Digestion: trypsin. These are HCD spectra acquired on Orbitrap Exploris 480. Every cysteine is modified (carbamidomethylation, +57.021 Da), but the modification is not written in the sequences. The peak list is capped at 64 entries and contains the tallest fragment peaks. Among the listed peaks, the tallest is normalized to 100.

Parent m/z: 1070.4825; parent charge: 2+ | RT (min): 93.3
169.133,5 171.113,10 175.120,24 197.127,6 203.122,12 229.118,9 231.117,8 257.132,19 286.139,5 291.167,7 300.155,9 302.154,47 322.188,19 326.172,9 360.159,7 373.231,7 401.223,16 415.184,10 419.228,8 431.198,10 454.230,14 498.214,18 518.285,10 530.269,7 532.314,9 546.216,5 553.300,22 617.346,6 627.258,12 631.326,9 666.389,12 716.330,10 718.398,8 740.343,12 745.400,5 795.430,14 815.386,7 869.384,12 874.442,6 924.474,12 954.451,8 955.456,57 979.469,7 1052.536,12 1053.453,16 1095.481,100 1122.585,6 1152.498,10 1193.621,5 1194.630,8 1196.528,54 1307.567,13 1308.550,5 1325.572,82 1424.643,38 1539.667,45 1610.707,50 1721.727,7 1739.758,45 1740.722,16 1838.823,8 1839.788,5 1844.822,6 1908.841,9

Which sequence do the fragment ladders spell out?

Neutral precursor mass: 2138.950 Da, from m/z 1070.4825 at charge 2+.

For the y series, read from the C-terminus and start from water plus a proton (19.018):
y1 175.120: +156.102 = R
y3 498.214: +323.094 = a gap that fits C(+57.02) + Y (order open)
y4 627.258: +129.044 = E
y5 740.343: +113.085 = L/I
y6 869.384: +129.041 = E
y8 1095.481: +226.097 = a gap that fits E + P (order open)
y9 1196.528: +101.047 = T
y10 1325.572: +129.044 = E
y11 1424.643: +99.071 = V
y12 1539.667: +115.024 = D
y13 1610.707: +71.040 = A
y14 1739.758: +129.051 = E
y15 1838.823: +99.065 = V
Delta (MH+ - last y): 301.13 = a stretch that the mass alone does not identify

b series read N-terminus first; origin at a proton (1.007):
b2 171.113: +170.106 = a gap that fits A + V, or G + L/I (order open)
b3 302.154: +131.041 = M
b4 401.223: +99.069 = V
b5 530.269: +129.046 = E
b ion 716.330: +186.061 = a gap that fits W, or A + D, or E + G (order open)

These steps get as far as [170.106 Da]MVEADVET[226.097 Da]ELE[323.094 Da]R, leaving the gaps open. Each L may be isoleucine.

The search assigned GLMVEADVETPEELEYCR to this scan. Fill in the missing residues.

170.106: GL, 170.106 by calculation
226.097: PE, 226.095 by calculation
323.094: YC[Carbamidomethyl], 323.094 by calculation
Calculated mass 2138.950 Da; observed 2138.950 Da.

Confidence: 99%
Interpreted peaks: 1095.481: y8, 1325.572: y10, 1196.528: y9, 1610.707: y13, 302.154: b3, 1539.667: y12, 1739.758: y14, 1424.643: y11, 175.120: y1, 498.214: y3, 401.223: b4, 1307.567: y10-H2O, 740.343: y5, 869.384: y6, 627.258: y4, 203.122: internal-MV-CO, 716.330: b7, 431.198: internal-MVEA, 415.184: internal-VEAD, 171.113: b2, 229.118: internal-VE, 300.155: internal-VEA, 1838.823: y15, 231.117: internal-MV, 360.159: internal-MVE, 530.269: b5, 1721.727: y14-H2O, 373.231: a4, 1308.550: y10-NH3, 286.139: internal-ADV